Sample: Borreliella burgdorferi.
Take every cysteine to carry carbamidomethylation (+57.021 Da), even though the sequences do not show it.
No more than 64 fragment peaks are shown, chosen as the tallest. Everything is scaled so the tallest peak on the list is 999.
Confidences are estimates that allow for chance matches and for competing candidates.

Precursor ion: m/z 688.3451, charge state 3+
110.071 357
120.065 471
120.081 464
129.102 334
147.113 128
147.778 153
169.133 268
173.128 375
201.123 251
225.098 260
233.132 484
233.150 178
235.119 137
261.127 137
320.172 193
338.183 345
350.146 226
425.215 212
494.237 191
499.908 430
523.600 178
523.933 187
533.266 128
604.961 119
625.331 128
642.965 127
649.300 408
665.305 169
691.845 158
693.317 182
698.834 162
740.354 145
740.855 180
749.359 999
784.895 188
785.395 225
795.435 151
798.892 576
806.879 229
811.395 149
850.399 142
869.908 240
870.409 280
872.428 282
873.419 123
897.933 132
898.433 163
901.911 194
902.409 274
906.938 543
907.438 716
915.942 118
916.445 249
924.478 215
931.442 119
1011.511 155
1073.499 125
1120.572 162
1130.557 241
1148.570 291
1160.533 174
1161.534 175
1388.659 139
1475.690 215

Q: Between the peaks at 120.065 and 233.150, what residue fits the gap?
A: The spacing comes out at 113.085. That corresponds to leucine or isoleucine (L/I), residue mass 113.084.

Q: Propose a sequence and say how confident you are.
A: ISHSSLK[Acetyl]ESHPHDVFSIT (90%) / [Acetyl]-ISHSSLKESHPHDVFSIT (10%)

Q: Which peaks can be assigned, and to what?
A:
y_1 120.065
y_2 233.150
b_2 201.123
b_3 338.183
b_4 425.215
b_6 625.331
b_7 795.435
b_8 924.478
b_9 1011.511
b_10 1148.570
b_12^2+ 691.845
b_13^2+ 749.359
b_14^2+ 798.892
b_15^2+ 872.428
b_16^2+ 915.942
y_14-17^2+ 811.395
b_5-18 494.237
b_10-18 1130.557
b_13-18^2+ 740.354
b_16-18^2+ 906.938
a_2 173.128
a_10 1120.572
internal-SH 225.098
internal-HP 235.119
internal-PHD 350.146
Imm-H 110.071
Imm-F 120.081
b_13-18^2+ M+1 740.855
b_16-18^2+ M+1 907.438
b_16^2+ M+1 916.445